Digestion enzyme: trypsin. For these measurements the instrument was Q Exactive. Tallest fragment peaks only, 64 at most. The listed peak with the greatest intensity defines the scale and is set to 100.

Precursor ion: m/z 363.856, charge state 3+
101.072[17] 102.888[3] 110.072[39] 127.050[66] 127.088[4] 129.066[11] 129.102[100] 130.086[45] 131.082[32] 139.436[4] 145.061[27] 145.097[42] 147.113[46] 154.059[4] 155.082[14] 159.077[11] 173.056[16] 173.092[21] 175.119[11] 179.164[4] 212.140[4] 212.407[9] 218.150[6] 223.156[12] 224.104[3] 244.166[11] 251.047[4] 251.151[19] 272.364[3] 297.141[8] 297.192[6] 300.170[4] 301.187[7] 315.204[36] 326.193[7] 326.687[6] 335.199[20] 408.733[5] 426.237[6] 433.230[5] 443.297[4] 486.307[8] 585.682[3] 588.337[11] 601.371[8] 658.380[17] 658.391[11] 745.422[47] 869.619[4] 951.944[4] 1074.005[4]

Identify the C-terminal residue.
Lysine (K).

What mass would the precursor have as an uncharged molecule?
1088.546 Da, from (m/z − 1.00728) × 3.

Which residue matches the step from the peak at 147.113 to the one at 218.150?
The gap comes to 71.037. The residue that fits is alanine (A), residue mass 71.037.

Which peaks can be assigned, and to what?
y(1) +K 147.113
y(2) +A 218.150
y(3) +P 315.204
y(4) +K 443.297
y(6) +GT 601.371
y(6)++ 301.187
y(7) +G 658.391
y(8) +S 745.422
y(9)++ +A 408.733
b(2) +GD 173.056
y(1)-H2O 129.102
y(1)-NH3 130.086
y(3)-H2O 297.192
a(2) 145.061

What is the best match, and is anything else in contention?
GDTASGGTKPAK (almost certain, 99%)